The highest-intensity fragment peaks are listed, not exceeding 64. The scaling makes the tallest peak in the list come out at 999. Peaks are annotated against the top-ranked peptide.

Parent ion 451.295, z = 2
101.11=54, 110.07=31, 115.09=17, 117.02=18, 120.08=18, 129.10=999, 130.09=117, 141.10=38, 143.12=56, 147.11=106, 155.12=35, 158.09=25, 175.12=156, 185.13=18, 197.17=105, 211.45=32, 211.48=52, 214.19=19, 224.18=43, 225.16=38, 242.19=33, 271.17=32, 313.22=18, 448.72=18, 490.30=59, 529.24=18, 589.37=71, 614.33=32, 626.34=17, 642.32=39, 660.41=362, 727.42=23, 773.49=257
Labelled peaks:
mz,ion
101.11,a1
158.09,y1-NH3
175.12,y1
214.19,a2
224.18,b2-H2O
225.16,b2-NH3
242.19,b2
271.17,y2-NH3
313.22,b3
490.30,y4
589.37,y5
660.41,y6
773.49,y7
Call: KLAVTTLR - 99%
Mods: none
Explained intensity: 39%
Cleavages seen: 5 of 7
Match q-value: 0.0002
Protein: Phosphoenolpyruvate carboxylase (ppc, Q0K7M4)
Neutral mass: 900.575 Da

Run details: Sample origin: Cupriavidus necator H16. Sample conditions: strain: Re2058/pCB113 (derived from H16); material: promoter pull-down eluate from crude protein extract; medium: mineral salts medium with canola oil and urea; treatment: promoter DNA pull-down. Proteins were proteolysed with trypsin. Measured on Q Exactive HF. Where isotope peaks gave a fragment's charge, it was converted to its singly charged m/z.